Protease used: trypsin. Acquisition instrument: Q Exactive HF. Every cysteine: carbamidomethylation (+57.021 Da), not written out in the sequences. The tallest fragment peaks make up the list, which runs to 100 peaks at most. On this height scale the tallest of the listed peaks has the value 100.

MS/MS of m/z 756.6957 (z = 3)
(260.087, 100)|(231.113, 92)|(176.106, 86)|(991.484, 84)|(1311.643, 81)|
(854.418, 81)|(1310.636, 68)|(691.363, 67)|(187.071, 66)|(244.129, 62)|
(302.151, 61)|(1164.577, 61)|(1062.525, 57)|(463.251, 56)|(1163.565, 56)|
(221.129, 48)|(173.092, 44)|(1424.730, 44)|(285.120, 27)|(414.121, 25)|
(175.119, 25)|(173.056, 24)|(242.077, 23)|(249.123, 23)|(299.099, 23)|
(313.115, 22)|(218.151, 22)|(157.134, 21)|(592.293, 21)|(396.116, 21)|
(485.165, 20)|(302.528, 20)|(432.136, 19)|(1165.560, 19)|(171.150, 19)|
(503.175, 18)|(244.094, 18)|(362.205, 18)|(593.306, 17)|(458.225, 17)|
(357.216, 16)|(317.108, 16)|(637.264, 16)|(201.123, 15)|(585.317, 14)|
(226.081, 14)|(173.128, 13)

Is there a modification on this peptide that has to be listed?
Yes, namely deamidation on N2.

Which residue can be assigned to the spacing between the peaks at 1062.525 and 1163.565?
A residue mass of 101.048, that of threonine (T), matches the observed gap of 101.040.

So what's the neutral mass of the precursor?
(m/z − 1.00728) × 3 = 2267.065 Da.

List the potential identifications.
AN[Deamidated]GSGDVTAALFTAHYVETGSAK
Estimated confidence: 0.98

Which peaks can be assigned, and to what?
173.06: int. N[Deamidated]G, 173.09: y4-NH3(2+), 187.07: b2, 201.12: y2-NH3, 218.15: y2, 221.13: int. FT-CO, 226.08: b3-H2O, 231.11: int. FT-H2O, 242.08: int. N[Deamidated]GS-H2O, 244.09: b3, 244.13: int. TAA, 249.12: int. FT, 260.09: int. N[Deamidated]GS, 313.12: b4-H2O, 317.11: int. N[Deamidated]GSG, 357.22: int. TAAL, 362.21: y4, 463.25: y5, 485.17: b6-H2O, 503.18: b6, 592.29: y6, 691.36: y7, 854.42: y8, 991.48: y9, 1062.53: y10, 1163.57: y11, 1164.58: y11 13C, 1310.64: y12, 1311.64: y12 13C

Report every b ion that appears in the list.
b2, b3 and b6.

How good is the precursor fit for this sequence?
Expected m/z 756.6975; deviation -2.4 ppm.